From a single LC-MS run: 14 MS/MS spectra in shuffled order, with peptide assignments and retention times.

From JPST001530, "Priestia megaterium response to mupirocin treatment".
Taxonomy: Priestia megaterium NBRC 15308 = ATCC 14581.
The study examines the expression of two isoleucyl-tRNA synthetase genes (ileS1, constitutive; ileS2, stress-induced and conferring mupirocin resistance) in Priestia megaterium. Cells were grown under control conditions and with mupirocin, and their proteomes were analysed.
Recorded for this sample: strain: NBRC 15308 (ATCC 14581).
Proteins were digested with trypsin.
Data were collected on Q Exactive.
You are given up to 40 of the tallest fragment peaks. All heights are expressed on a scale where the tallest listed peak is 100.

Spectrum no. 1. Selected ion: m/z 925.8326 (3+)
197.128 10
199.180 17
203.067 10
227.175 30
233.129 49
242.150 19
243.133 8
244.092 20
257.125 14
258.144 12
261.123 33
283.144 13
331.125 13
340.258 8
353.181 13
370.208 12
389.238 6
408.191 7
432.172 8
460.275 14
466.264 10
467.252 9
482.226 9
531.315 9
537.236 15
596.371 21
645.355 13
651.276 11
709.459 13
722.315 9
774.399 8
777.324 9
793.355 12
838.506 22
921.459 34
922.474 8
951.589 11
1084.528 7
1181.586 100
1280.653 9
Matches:
1) LLLQQLELTSDQIVPYFENAAIEK (confident, 99%)
Fragment ions: int VP (197.13), a2 (199.18), int SD (203.07), b2 (227.18), int PY-CO (233.13), int LQ (242.15), int LE (243.13), int DQ (244.09), int QQ (257.13), y2-H2O (258.14), int PY (261.12), int SDQ (331.13), b3 (340.26), int LQQ (370.21), y3 (389.24), int PYF (408.19), int TSDQ (432.17), y4 (460.28), y5 (531.32), int PYFE (537.24), b5 (596.37), y6 (645.36), int PYFEN (651.28), b6 (709.46), int PYFENA (722.32), y7 (774.40), b7 (838.51), y8 (921.46), b8 (951.59), y9 (1084.53), y10 (1181.59), y11 (1280.65)
Retention time: 107.4 min

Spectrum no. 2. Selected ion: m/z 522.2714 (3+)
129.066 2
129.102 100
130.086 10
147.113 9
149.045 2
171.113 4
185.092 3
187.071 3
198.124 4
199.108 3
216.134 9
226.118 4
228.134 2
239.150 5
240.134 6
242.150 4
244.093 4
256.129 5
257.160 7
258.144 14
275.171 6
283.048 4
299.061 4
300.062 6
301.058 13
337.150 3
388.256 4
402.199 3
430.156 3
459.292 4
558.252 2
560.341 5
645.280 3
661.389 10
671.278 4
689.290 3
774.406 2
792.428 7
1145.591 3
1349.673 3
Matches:
1) SKADQDKMTTALQK (confident, 99%)
Fragment ions: y1-H2O (129.10), y1-NH3 (130.09), y1 (147.11), b2-H2O (198.12), b2-NH3 (199.11), b2 (216.13), y2-H2O (257.16), y2-NH3 (258.14), y2 (275.17), y3 (388.26), b4 (402.20), int ADQD (430.16), y4 (459.29), y5 (560.34), b6 (645.28), y6 (661.39), y7 (792.43), y10-H2O (1145.59), y12 (1349.67)
Retention time: 15.2 min

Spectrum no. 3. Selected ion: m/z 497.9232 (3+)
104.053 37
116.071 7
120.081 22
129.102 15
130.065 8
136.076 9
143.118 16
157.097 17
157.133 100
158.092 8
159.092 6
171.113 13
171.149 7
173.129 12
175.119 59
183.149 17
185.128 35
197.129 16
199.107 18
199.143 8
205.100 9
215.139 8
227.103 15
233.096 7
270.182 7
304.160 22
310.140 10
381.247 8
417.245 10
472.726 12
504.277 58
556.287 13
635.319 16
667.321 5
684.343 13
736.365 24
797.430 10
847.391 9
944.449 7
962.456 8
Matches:
1) AILTMPETMSIER (confident, 99%)
Fragment ions: M immonium (104.05), a2 (157.13), y1-NH3 (158.09), y1 (175.12), b2 (185.13), int LT-H2O (197.13), int PE-CO (199.11), int TM-CO (205.10), int LT (215.14), int PE (227.10), int TM (233.10), y2 (304.16), b4-H2O (381.25), y3 (417.25), y8-H2O²⁺ (472.73), y4 (504.28), y5 (635.32), y6 (736.37), y7-H2O (847.39), y8-H2O (944.45), y8 (962.46)
Retention time: 78.5 min

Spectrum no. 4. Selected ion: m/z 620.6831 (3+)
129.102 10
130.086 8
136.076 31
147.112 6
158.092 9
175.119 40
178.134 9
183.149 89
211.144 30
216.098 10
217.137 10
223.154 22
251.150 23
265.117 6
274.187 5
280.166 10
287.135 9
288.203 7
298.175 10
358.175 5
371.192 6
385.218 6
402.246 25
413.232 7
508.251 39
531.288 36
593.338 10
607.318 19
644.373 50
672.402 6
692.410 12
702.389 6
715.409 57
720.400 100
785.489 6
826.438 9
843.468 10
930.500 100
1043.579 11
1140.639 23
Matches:
1) HIGAELVPISQAIENLR (confident, 98%)
Fragment ions: y1-NH3 (158.09), y1 (175.12), int PI-CO (183.15), int PI (211.14), int SQ (216.10), a2 (223.15), b2 (251.15), int PIS-H2O (280.17), int SQA (287.14), y2 (288.20), int PIS (298.18), int IGAE (371.19), y3-NH3 (385.22), y3 (402.25), y7-H2O²⁺ (413.23), b5 (508.25), y4 (531.29), y5 (644.37), a7 (692.41), b7-H2O (702.39), y6 (715.41), b7 (720.40), y7-NH3 (826.44), y7 (843.47), y8 (930.50), y9 (1043.58), y10 (1140.64)
Retention time: 92.9 min

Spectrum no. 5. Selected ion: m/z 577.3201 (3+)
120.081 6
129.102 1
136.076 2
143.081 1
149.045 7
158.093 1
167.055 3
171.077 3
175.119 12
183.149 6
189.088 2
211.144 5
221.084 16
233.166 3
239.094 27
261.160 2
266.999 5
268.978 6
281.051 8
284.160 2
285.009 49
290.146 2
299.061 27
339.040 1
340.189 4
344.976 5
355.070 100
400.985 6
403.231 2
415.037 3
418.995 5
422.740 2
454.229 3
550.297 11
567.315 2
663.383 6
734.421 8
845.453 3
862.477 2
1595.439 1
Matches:
1) STLPLENIQAIFIDR (confident, 99%)
Fragment ions: F immonium (120.08), y1-NH3 (158.09), b2-H2O (171.08), y1 (175.12), b2 (189.09), b3-H2O (284.16), y2 (290.15), y3 (403.23), y7-H2O²⁺ (422.74), y4 (550.30), y5 (663.38), y6 (734.42), y7-NH3 (845.45), y7 (862.48)
Retention time: 102.7 min

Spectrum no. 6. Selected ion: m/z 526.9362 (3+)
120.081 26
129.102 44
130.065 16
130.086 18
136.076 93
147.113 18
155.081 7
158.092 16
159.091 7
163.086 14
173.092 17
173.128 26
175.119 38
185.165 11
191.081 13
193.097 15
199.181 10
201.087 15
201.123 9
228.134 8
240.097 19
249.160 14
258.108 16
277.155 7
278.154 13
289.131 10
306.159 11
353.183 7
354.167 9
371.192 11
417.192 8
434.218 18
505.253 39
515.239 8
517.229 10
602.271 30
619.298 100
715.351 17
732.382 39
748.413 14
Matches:
1) AEQELYLLNAQMR (confident, 99%)
Fragment ions: Y immonium (136.08), y1-NH3 (158.09), a2 (173.09), y1 (175.12), b2 (201.09), int LN (228.13), int EQ-H2O (240.10), int LY-CO (249.16), int EQ (258.11), int LY (277.16), y2-NH3 (289.13), y2 (306.16), int QEL-H2O (353.18), int QEL (371.19), y3-NH3 (417.19), y3 (434.22), y4 (505.25), y5-NH3 (602.27), y5 (619.30), y6-NH3 (715.35), y6 (732.38)
Retention time: 75.5 min

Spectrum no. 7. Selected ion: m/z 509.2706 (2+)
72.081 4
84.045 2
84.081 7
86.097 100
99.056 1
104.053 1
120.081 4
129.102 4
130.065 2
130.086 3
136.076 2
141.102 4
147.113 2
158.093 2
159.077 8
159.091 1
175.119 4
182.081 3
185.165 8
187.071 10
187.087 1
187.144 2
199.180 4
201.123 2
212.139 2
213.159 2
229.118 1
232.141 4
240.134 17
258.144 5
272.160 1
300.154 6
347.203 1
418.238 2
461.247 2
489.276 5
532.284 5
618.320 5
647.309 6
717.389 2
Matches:
1) GSLIDATQGR (confident, 99%)
Fragment ions: Q-NH3 immonium (84.05), L/I immonium (86.10), y1-NH3 (158.09), int DA-CO (159.08), y1 (175.12), int DA (187.07), int SL (201.12), int ID (229.12), y2 (232.14), b3-H2O (240.13), b3 (258.14), int IDA (300.15), y4 (461.25), y5 (532.28), y6 (647.31)
Retention time: 28.4 min

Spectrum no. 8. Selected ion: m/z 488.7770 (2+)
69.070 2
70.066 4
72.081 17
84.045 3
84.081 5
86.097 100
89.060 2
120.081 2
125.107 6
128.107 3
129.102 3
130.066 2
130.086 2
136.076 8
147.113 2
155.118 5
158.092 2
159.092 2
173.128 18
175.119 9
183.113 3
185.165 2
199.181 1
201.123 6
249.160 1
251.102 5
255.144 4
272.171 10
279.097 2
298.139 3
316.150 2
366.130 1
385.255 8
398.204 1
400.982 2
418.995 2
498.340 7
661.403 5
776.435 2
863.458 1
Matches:
1) LSDYLLPR (confident, 99%)
Fragment ions: P immonium (70.07), L/I immonium (86.10), Y immonium (136.08), y1-NH3 (158.09), a2 (173.13), y1 (175.12), b2-H2O (183.11), b2 (201.12), int DY-CO (251.10), y2-NH3 (255.14), y2 (272.17), int DY (279.10), b3-H2O (298.14), b3 (316.15), int SDY (366.13), y3 (385.26), y4 (498.34), y5 (661.40), y6 (776.44), y7 (863.46)
Retention time: 55.6 min

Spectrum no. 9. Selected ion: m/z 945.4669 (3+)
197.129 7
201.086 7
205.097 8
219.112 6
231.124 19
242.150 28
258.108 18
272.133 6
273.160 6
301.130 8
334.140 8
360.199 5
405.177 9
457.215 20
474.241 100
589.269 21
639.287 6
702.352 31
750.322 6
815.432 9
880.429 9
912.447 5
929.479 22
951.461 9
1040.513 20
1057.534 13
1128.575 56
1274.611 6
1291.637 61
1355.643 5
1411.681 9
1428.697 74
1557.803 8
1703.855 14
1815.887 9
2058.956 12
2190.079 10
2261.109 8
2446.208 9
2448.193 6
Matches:
1) AVAFGEALQDEFKHYAQNIIDNANR (confident, 99%)
Fragment ions: int EA (201.09), int FG (205.10), int AF (219.11), b3 (242.15), int GEA (258.11), y2-NH3 (272.13), int HY (301.13), int FGE (334.14), y3 (360.20), int AFGE (405.18), y4-NH3 (457.22), y4 (474.24), y5 (589.27), y6 (702.35), y7 (815.43), b16-H2O²⁺ (880.43), y8-NH3 (912.45), y8 (929.48), y9-NH3 (1040.51), y9 (1057.53), y10 (1128.58), y11-NH3 (1274.61), y11 (1291.64), y12-NH3 (1411.68), y12 (1428.70), y14 (1703.86), y15-NH3 (1815.89), y17-NH3 (2058.96)
Retention time: 100.7 min

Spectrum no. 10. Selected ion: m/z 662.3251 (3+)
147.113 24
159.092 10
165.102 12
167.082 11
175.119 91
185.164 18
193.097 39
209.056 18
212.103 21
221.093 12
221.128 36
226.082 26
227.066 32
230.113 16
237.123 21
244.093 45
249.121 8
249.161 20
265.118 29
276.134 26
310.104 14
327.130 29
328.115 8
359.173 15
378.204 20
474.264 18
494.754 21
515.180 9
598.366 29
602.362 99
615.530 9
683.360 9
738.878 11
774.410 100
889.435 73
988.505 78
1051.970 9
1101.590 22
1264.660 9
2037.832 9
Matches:
1) DQTFQTYIVDGDKALDR (confident, 99%)
Fragment ions: y1 (175.12), int QT-H2O (212.10), int TF-CO (221.13), b2-H2O (226.08), b2-NH3 (227.07), int QT (230.11), int TY-CO (237.12), b2 (244.09), int TF (249.12), int TY (265.12), int FQ (276.13), b3-H2O (327.13), b3-NH3 (328.12), int TYI (378.20), y4 (474.26), y9²⁺ (494.75), y5 (602.36), y12²⁺ (683.36), y7 (774.41), y8 (889.44), y9 (988.51), y10 (1101.59), y11 (1264.66)
Retention time: 78.5 min

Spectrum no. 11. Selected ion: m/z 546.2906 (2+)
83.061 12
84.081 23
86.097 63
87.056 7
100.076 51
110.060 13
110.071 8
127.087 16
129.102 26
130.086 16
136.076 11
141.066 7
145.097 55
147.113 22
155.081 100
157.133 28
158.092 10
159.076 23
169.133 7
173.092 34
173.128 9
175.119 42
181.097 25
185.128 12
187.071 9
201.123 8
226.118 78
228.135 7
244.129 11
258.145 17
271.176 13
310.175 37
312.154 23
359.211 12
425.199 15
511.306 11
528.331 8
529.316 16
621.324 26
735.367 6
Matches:
1) ATALNPVDYK (confident, 99%)
Fragment ions: K-NH3 immonium (84.08), L/I immonium (86.10), N immonium (87.06), y1-H2O (129.10), y1-NH3 (130.09), Y immonium (136.08), a2 (145.10), y1 (147.11), b2-H2O (155.08), int AL-CO (157.13), b2 (173.09), int AL (185.13), b3-H2O (226.12), int LN (228.14), b3 (244.13), y2 (310.18), int PVD (312.15), y3 (425.20), y5 (621.32), y6 (735.37)
Retention time: 34.9 min

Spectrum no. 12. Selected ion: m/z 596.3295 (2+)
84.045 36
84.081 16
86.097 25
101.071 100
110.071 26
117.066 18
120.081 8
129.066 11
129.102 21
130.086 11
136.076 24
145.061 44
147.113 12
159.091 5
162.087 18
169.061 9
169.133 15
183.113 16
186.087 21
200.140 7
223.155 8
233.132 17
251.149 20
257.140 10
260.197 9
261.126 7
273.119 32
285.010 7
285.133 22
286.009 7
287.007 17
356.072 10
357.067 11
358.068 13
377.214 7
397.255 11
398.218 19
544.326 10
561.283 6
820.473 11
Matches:
1) SGQVYLFHLK (confident, 99%)
Fragment ions: Q-NH3 immonium (84.05), K-NH3 immonium (84.08), L/I immonium (86.10), Q immonium (101.07), H immonium (110.07), a2 (117.07), F immonium (120.08), y1-H2O (129.10), y1-NH3 (130.09), Y immonium (136.08), b2 (145.06), y1 (147.11), y2 (260.20), b3 (273.12), y3 (397.26), int LFH (398.22), y4 (544.33), int YLFH (561.28), y6 (820.47)
Retention time: 50.5 min

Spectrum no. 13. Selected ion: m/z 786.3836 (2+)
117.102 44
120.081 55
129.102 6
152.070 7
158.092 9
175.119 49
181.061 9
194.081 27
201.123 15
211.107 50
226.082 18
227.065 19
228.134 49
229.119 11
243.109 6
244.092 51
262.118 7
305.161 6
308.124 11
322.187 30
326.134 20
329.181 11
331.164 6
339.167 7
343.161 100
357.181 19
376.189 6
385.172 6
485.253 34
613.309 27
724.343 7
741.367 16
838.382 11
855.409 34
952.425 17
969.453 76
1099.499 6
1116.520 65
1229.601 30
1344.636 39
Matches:
1) VQDLFNNQQYFR (confident, 99%)
Fragment ions: F immonium (120.08), y1-NH3 (158.09), y1 (175.12), int DL-CO (201.12), b2-NH3 (211.11), b2 (228.13), int DL (229.12), int NQ (243.11), int QD (244.09), int FN (262.12), y2-NH3 (305.16), y2 (322.19), b3-NH3 (326.13), b3 (343.16), int DLF (376.19), y3 (485.25), y4 (613.31), y5-NH3 (724.34), y5 (741.37), y6-NH3 (838.38), y6 (855.41), y7-NH3 (952.43), y7 (969.45), y8-NH3 (1099.50), y8 (1116.52), y9 (1229.60), y10 (1344.64)
Retention time: 72.4 min

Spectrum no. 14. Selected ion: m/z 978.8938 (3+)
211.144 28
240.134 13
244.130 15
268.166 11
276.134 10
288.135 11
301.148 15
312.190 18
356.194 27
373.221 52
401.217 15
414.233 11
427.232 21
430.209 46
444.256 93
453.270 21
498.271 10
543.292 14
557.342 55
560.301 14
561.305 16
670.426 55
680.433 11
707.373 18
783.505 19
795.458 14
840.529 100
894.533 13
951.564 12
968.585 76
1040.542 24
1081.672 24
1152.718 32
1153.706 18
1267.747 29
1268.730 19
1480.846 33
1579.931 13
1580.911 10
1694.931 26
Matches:
1) TAAFGIPLIEKVDVNVDAIQGLIIAPTR (confident, 99%)
Fragment ions: int IP (211.14), b3 (244.13), int GIP (268.17), int AFG (276.13), y3-NH3 (356.19), y3 (373.22), y4-NH3 (427.23), b5-H2O (430.21), y4 (444.26), int PLIE (453.27), b6-H2O (543.29), y5 (557.34), b6 (561.31), y6 (670.43), int PLIEKV (680.43), y7 (783.51), y8 (840.53), y9-NH3 (951.56), y9 (968.59), y10 (1081.67), y11 (1152.72), y12 (1267.75), y14 (1480.85), y15 (1579.93), y16 (1694.93)
Retention time: 105.5 min